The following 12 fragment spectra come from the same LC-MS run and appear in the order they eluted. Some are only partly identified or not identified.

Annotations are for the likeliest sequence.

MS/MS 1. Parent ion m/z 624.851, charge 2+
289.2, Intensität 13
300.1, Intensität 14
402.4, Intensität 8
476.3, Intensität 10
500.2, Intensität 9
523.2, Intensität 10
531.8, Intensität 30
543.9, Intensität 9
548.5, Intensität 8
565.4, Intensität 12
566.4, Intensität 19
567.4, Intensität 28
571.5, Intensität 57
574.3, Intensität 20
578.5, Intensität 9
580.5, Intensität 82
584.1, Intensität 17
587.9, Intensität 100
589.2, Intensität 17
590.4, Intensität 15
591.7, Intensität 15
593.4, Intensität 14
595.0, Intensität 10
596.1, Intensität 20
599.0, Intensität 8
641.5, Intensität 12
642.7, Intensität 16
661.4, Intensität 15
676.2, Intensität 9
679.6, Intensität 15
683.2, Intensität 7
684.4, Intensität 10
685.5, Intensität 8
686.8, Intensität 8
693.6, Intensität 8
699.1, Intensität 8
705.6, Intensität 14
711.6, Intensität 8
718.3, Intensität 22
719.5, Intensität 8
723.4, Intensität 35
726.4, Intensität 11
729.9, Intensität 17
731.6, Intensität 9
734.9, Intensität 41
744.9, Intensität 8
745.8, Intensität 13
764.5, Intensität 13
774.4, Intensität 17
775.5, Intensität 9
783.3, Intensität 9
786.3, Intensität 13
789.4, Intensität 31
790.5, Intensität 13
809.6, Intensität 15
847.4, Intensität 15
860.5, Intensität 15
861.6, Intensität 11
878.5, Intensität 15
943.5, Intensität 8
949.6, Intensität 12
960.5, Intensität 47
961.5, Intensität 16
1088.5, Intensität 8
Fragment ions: 289.2 y3 +KAA, 402.4 y4 +L, 565.4 y5 +Y, 764.5 y7 +KA, 878.5 y8 +N, 949.6 y9 +A, 531.8 y10^2 +L, 567.4 y11^2 +A, 300.1 b3 +DAL, 684.4 b7, 847.4 b8 +Y, 960.5 b9 +L, 1088.5 b10 +K, 580.5 b11^2 +A, 943.5 b9-17, 961.5 b9 13C
First choice: DALANKAYLKAA (99%)

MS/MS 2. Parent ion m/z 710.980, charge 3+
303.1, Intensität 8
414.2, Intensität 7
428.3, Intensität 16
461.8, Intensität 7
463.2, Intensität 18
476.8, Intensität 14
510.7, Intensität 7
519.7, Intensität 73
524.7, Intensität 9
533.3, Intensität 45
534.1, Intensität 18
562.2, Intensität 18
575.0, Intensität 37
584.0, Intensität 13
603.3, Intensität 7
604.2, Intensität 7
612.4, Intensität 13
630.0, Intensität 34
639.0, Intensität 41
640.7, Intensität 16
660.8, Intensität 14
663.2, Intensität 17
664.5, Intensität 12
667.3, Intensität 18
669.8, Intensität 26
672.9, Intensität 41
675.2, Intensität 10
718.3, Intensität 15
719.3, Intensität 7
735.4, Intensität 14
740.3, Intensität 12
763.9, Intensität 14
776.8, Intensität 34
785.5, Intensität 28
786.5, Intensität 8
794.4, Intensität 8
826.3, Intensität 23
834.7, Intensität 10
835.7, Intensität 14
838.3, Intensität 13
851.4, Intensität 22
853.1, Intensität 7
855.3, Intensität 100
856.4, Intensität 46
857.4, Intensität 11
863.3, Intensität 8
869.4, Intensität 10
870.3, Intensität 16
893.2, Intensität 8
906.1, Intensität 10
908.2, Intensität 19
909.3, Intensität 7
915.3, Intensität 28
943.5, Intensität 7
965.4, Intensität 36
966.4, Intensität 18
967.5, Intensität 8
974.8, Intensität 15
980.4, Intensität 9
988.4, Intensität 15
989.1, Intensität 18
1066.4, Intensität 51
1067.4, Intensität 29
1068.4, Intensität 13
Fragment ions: 303.1 y2 +FH, 463.2 y3 +C[Carbamidomethyl], 663.2 y5 +TV, 794.4 y6 +M, 965.4 y9 +GGG, 1066.4 y10 +T, 639.0 y12^2 +PL, 672.9 y18^3, 718.3 b6, 855.3 b7 +H, 428.3 b7^2, 476.8 b8^2 +P, 533.3 b9^2 +L, 584.0 b10^2 +T, 612.4 b11^2 +G, 640.7 b12^2 +G, 669.8 b13^2 +G, 834.7 b16^2 +MTV, 988.4 b18^2 +C[Carbamidomethyl]F, 414.2 b4-17, 838.3 b7-17, 575.0 b10-18^2, 603.3 b11-18^2, 562.2 y4 or b5, 785.5 y14^2 or b15^2, 908.2 y8 or y16^2, 719.3 b6 13C, 856.4 b7 13C, 966.4 y9 13C, 1067.4 y10 13C
First choice: DSNNMRHPLTGGGMTVC[Carbamidomethyl]FH (99%)

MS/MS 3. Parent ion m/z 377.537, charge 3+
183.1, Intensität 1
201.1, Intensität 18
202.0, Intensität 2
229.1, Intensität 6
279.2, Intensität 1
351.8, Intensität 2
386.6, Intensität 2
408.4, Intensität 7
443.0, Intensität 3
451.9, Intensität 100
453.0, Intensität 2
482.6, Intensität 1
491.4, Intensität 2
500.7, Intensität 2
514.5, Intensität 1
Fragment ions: 408.4 y7^2, 451.9 y8^2 +S, 229.1 b2 +DL, 443.0 y8-18^2, 201.1 a2
First choice: DLSSRGVHFL (90%)

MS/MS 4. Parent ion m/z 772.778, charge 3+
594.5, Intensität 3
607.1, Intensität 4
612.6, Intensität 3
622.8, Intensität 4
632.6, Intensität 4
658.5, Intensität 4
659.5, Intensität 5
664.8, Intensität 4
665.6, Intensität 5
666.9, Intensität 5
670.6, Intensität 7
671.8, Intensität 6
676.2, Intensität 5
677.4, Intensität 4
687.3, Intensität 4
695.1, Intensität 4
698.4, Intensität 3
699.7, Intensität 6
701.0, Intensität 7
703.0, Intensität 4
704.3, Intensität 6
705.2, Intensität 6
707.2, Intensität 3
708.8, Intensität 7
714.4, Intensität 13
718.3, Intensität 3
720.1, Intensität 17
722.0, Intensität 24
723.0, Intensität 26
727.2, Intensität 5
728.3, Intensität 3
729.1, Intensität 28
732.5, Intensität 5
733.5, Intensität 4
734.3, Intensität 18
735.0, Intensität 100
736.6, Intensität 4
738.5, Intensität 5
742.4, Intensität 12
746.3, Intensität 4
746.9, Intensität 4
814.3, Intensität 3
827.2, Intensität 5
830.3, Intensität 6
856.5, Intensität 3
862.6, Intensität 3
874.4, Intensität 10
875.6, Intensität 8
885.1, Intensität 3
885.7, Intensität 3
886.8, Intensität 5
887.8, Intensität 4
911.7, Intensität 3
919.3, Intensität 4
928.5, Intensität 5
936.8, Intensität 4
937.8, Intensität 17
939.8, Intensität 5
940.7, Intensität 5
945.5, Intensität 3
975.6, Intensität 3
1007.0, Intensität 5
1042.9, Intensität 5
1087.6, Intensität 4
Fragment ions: 1087.6 y10, 722.0 y13^2 +AKR, 658.5 b6, 874.4 b8 +SE, 945.5 b9 +A, 714.4 b19^3
First choice: DTARTISEAKRLGLRVKMLTG (90%)

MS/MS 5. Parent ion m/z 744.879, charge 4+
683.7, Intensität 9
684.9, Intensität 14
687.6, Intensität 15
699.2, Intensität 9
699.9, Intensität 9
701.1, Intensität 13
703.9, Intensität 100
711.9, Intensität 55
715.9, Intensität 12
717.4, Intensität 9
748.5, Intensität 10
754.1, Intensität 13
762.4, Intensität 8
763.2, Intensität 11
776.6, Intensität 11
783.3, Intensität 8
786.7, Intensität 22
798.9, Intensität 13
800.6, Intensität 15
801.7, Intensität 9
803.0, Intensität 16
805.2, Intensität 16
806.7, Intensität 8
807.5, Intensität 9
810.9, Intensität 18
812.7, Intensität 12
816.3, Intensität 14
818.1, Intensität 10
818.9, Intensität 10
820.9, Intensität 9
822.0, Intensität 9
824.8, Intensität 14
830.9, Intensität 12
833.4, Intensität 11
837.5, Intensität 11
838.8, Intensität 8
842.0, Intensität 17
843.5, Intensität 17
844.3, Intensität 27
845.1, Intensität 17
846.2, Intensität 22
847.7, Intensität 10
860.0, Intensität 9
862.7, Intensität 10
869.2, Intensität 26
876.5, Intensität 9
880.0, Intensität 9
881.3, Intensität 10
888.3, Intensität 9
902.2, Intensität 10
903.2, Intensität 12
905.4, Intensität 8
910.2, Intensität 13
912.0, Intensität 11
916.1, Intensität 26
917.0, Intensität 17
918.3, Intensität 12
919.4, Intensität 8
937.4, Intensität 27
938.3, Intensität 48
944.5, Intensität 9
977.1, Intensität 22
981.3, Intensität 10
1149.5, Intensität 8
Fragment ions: 1149.5 y10
First choice: DEKTMQLAKQIAVSFHGYEAPTRENL (70%); else another sequence or form (30%)

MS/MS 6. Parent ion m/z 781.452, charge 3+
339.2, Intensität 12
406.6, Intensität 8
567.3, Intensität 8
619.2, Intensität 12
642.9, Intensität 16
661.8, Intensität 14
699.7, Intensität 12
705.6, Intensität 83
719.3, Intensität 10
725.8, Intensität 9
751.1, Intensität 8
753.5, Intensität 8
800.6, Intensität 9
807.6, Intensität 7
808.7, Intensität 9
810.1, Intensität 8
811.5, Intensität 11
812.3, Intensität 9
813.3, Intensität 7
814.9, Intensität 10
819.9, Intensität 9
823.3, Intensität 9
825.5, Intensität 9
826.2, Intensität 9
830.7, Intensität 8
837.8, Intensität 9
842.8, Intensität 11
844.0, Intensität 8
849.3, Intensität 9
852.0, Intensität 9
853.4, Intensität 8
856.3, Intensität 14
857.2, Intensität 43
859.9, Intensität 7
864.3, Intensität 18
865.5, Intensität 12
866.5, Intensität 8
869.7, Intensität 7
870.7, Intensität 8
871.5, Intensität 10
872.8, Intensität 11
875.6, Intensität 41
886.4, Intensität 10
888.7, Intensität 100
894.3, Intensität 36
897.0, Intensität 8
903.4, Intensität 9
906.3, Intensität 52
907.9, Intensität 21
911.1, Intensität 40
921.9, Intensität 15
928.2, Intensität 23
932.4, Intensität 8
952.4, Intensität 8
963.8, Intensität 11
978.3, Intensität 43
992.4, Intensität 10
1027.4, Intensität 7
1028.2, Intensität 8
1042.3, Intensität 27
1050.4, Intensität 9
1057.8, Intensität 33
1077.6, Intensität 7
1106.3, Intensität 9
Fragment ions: 888.7 y17^2, 952.4 y18^2 +Q, 1057.8 y20^2 +PL, 705.6 y20^3, 567.3 b5, 808.7 b15^2, 921.9 b17^2 +LL, 978.3 b18^2 +I, 1042.3 b19^2 +Q, 1077.6 b20^2 +A, 1106.3 b21^2 +G, 811.5 y8-17
First choice: DIPLQPPVKPGESRTLLIQAGL (90%)

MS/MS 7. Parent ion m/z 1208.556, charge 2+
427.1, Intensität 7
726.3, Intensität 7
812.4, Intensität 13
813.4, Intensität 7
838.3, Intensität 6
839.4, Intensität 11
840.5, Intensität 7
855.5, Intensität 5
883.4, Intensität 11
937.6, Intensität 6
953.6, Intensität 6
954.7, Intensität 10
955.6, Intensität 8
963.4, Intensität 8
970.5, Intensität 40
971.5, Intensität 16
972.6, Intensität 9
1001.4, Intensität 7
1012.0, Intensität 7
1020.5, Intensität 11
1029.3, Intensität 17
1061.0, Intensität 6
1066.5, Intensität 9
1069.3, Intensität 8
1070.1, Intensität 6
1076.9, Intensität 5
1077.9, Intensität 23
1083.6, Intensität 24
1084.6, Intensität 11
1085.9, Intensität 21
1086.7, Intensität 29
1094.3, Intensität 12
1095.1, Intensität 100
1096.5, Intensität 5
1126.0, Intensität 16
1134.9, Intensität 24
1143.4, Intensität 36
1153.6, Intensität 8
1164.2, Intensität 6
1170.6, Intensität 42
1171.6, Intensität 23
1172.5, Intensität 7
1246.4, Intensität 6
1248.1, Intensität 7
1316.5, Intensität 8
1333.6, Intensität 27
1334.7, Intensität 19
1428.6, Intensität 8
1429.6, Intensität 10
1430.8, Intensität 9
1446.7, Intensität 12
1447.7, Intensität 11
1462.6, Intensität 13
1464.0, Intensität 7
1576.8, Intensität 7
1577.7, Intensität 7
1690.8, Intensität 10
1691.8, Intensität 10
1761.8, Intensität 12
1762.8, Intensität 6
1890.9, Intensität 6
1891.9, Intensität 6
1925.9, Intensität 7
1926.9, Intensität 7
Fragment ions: 812.4 y7, 883.4 y8 +A, 970.5 y9 +S, 1083.6 y10 +L, 1170.6 y11 +S, 1462.6 y13 +EY, 1690.8 y15 +NN, 1761.8 y16 +A, 1890.9 y17 +E, 726.3 b7, 1246.4 b11, 1446.7 b13 +SL, 1925.9 b18, 963.4 b18^2, 1020.5 b19^2 +N, 1143.4 b21^2 +NM, 953.6 y9-17, 1153.6 y11-17, 1001.4 y18-18^2, 1066.5 b10-17, 1428.6 b13-18, 1429.6 b13-17, 1333.6 b12 or y12, 813.4 y7 13C, 971.5 y9 13C, 1084.6 y10 13C, 1171.6 y11 13C, 1430.8 b13-17 13C, 1447.7 b13 13C, 1691.8 y15 13C, 1762.8 y16 13C, 1891.9 y17 13C, 1926.9 b18 13C
First choice: DLPAEEANNEYSLSAHLANNMI (99%)

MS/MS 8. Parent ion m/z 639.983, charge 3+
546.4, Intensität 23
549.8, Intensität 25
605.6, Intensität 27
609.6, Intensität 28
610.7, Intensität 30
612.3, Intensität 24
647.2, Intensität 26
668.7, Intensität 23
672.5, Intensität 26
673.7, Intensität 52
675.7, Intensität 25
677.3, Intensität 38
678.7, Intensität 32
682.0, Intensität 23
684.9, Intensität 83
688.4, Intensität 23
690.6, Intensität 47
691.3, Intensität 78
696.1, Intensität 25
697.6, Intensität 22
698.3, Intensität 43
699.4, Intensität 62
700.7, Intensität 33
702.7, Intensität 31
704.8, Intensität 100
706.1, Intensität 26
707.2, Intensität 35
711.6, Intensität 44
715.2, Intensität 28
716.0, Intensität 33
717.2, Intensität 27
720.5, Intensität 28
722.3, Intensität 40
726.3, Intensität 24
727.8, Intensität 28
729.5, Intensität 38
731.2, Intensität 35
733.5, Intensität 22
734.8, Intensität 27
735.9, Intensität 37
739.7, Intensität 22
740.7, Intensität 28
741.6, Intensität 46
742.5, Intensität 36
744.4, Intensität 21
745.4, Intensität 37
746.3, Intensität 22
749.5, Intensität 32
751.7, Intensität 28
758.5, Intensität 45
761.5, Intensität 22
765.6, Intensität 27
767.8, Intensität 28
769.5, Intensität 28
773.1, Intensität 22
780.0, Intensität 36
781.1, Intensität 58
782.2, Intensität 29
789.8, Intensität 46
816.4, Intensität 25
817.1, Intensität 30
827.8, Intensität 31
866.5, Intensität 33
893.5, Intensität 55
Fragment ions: 647.2 y5, 716.0 y12^2, 866.5 y15^2 +STL, 729.5 b13^2, 780.0 b14^2 +T, 893.5 b16^2 +NL
First choice: DASTLPAEWKATWTNLN (90%)

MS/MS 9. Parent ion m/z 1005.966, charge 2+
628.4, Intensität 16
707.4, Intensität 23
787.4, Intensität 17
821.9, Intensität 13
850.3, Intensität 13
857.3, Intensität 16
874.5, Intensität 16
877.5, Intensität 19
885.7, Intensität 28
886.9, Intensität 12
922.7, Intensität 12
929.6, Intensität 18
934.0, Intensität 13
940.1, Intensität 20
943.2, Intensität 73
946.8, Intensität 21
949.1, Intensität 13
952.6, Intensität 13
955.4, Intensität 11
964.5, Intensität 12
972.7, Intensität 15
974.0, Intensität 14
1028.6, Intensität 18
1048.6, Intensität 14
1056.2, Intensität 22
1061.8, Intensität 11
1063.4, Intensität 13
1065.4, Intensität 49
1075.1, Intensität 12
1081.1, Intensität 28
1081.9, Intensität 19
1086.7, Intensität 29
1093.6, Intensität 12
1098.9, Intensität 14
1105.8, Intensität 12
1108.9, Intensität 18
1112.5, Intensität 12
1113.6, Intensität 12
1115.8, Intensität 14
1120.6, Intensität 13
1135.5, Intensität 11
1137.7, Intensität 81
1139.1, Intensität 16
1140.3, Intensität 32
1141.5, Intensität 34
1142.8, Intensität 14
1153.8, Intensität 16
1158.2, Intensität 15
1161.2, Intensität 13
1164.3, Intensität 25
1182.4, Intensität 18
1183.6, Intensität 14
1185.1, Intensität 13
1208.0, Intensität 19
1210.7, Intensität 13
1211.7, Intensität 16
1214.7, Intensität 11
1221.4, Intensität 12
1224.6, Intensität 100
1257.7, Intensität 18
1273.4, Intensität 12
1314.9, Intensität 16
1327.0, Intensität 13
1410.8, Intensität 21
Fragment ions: 707.4 y6, 877.5 y8 +GI, 1137.7 y10 +PY, 1224.6 y11 +S, 1410.8 y12 +W, 787.4 b6, 874.5 b7 +S, 1120.6 y10-17
First choice: DENELWSPYGIRSLSMN (90%)

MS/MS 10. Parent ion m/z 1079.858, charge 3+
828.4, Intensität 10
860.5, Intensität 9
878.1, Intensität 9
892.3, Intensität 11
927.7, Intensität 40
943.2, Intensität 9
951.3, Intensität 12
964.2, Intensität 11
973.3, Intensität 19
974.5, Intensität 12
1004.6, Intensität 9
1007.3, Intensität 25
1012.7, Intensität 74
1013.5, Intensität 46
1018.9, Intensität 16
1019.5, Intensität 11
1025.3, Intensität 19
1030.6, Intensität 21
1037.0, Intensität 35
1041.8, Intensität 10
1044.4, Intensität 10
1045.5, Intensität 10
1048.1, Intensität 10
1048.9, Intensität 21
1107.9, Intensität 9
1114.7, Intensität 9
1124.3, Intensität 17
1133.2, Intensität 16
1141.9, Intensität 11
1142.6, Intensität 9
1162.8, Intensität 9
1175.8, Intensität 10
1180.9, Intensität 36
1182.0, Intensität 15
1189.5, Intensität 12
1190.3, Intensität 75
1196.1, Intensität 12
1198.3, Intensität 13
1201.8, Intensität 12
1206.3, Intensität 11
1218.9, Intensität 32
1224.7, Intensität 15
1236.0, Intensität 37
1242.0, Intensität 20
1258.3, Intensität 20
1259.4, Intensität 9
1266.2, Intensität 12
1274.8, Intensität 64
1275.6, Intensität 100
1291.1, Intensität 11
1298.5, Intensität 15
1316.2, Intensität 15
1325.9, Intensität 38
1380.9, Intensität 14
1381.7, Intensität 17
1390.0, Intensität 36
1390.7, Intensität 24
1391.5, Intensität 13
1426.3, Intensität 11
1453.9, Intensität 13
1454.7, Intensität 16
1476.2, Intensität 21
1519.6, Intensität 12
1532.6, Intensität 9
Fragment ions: 860.5 y8, 892.3 y17^2, 1454.7 b13, 1189.5 b22^2, 1274.8 b24^2 +GL, 1390.0 b26^2 +TE, 1453.9 b27^2 +Q, 1012.7 b28^3 +E, 973.3 b8 or y9, 1133.2 y22^2 or b21^2
First choice: DAHLDYEEVPSVVFAHPEAGTIGLTEQEAI (90%)

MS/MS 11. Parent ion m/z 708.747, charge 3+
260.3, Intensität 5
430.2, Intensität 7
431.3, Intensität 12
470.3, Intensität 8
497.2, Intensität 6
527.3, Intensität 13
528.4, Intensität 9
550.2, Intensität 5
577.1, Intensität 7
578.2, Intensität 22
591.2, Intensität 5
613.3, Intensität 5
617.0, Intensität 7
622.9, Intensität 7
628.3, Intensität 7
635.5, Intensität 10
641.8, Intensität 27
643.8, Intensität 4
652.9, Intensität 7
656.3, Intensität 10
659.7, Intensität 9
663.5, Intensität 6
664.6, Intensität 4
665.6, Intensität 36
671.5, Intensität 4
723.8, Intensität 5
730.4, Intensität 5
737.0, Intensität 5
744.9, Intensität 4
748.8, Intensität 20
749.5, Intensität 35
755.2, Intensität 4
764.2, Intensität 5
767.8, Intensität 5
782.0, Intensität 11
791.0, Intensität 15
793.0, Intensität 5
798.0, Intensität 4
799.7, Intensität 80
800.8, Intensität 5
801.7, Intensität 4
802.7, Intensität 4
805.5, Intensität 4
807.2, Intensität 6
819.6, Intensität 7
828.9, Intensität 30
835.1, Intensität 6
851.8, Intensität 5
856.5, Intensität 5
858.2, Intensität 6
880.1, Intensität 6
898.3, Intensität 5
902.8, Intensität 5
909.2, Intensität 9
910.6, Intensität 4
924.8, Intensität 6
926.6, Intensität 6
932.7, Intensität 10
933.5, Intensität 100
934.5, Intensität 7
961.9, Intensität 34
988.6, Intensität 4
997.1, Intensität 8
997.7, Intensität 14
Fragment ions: 260.3 y3 +GAL, 527.3 y6 +GPI, 628.3 y7 +T, 578.2 b11^2, 748.8 b14^2 +KDV, 799.7 b15^2 +T, 933.5 b18^2 +GPI, 961.9 b19^2 +G, 997.1 b20^2 +A, 641.8 b12^2 or b19^3
First choice: DQLLKLVVSASKDVTGPIGAL (99%)

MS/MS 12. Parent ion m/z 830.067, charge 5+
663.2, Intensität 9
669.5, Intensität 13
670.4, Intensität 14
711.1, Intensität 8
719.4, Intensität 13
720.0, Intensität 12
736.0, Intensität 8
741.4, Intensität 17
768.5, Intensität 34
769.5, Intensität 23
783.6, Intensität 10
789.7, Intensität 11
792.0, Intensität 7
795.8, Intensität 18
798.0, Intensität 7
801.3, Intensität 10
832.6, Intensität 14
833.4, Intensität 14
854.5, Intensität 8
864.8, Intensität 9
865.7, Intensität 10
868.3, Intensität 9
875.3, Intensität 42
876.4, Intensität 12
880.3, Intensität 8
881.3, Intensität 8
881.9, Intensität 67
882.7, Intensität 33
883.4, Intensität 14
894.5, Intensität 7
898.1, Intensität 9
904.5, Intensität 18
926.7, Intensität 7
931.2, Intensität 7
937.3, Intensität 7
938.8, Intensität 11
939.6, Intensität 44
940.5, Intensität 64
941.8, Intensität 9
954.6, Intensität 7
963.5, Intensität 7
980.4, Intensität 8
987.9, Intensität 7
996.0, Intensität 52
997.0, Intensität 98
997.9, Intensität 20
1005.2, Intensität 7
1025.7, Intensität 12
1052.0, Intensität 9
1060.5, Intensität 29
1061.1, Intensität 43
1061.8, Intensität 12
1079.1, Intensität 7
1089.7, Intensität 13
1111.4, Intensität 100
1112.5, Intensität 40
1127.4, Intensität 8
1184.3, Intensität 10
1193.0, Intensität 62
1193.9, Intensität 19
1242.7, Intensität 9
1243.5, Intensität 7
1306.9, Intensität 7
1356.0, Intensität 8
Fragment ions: 875.3 y15^2, 939.6 y16^2 +E, 996.0 y17^2 +L, 1060.5 y18^2 +E, 1111.4 y19^2 +T, 741.4 y19^3, 1193.0 y20^2 +Y, 795.8 y20^3, 941.8 y24^3, 669.5 b6, 768.5 b7 +V, 1025.7 b10 +LGS, 663.2 b13^2 +KGN, 832.6 b16^2 +LPE, 881.9 b17^2 +V, 963.5 b18^2 +Y, 954.6 b18-18^2, 1005.2 b19-18^2, 719.4 b14^2 or b20^3
First choice: DRLVGQVLGSKGNLPEVYTELEINYFLLRRLLGVKSG (90%)

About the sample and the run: Biological source: Schizosaccharomyces pombe OY26. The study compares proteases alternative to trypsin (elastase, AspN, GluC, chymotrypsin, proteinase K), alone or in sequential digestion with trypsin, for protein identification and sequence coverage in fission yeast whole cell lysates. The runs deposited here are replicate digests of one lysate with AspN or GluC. Conditions of this sample: strain: oy26; material: whole cell lysate; extract: in-gel digest with AspN. The digestion used Asp-N. The fragmentation method was CID, and the measurements were made on LTQ Orbitrap Elite. Low-resolution MS/MS; allow 0.5 m/z on fragment masses.